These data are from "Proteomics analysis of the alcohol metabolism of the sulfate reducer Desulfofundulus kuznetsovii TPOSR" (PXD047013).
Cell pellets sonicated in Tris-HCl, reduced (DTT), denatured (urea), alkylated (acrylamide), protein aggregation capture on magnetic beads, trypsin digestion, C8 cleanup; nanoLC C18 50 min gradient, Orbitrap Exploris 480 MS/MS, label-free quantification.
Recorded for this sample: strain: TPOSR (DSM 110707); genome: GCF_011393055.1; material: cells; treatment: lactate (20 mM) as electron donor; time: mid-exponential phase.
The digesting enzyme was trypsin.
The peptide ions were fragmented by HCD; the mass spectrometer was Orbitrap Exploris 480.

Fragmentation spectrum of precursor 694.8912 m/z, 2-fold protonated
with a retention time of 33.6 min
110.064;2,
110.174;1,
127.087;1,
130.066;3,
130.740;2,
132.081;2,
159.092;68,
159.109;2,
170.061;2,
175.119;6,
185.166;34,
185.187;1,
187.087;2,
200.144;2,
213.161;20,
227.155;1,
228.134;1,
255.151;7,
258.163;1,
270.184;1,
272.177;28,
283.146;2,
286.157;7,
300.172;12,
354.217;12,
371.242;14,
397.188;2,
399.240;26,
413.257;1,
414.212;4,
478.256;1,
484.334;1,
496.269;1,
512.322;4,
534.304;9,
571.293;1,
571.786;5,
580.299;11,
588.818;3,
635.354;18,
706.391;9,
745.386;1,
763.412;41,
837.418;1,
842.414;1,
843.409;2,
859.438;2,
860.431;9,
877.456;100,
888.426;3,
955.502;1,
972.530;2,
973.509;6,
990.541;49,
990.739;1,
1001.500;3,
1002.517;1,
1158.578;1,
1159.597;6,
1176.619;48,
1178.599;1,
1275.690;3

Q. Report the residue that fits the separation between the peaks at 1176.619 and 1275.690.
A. Gap: 99.071 | Match: valine (V) | Residue mass: 99.068

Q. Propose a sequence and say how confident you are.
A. IVWLNGATYPVR
Confidence: 99%

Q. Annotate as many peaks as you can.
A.
immonium W 159.092
y1 175.119
a2 185.166
b2 213.161
internal-LN 228.134
internal-VW-CO 258.163
internal-WL-CO 272.177
internal-VW 286.157
internal-WL 300.172
y3-NH3 354.217
y3 371.242
b3 399.240
internal-WLN 414.212
a4 484.334
b4 512.322
y4 534.304
y10-NH3^2 580.299
y10^2 588.818
y5 635.354
y6 706.391
y7 763.412
y8-H2O 859.438
y8-NH3 860.431
y8 877.456
y9-H2O 972.530
y9-NH3 973.509
y9 990.541
y10-NH3 1159.597
y10 1176.619
y11 1275.690

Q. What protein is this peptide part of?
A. Fe-S oxidoreductase (SAMN02745219_02671, A0A1M6JQL7, Desulfofundulus thermosubterraneus), residues 255 to 266.